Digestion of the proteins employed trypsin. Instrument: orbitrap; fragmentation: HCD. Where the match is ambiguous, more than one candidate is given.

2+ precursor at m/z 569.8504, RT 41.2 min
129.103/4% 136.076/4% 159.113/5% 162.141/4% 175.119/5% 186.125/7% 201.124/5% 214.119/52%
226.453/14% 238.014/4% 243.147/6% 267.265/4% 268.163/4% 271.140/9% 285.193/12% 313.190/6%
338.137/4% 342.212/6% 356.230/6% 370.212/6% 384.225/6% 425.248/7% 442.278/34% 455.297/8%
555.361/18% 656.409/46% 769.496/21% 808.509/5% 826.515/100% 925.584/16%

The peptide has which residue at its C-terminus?
Arginine, written R.

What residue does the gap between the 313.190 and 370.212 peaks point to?
The match is glycine (G): gap 57.022, residue mass 57.021.

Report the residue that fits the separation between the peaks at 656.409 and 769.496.
Delta = 113.087; match: leucine or isoleucine (L/I) (residue mass 113.084).

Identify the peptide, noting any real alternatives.
GGVVGLTLPVAR
How sure: confident, 99%
Other possibilities: n/a

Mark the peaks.
175.12 (y_1), 442.28 (y_4), 555.36 (y_5), 656.41 (y_6), 769.50 (y_7), 826.52 (y_8), 925.58 (y_9), 214.12 (b_3), 313.19 (b_4), 370.21 (b_5), 425.25 (y_4-NH3), 808.51 (y_8-H2O), 186.13 (a_3), 285.19 (a_4), 342.21 (a_5)

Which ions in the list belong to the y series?
y1, y4, y5, y6, y7, y8 and y9.

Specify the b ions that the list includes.
b3, b4 and b5.

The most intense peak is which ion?
Peak at m/z 826.515, assigned y_8: the last 8 residues (GLTLPVAR), charge 1+.

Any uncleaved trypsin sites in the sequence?
Missed cleavages: none.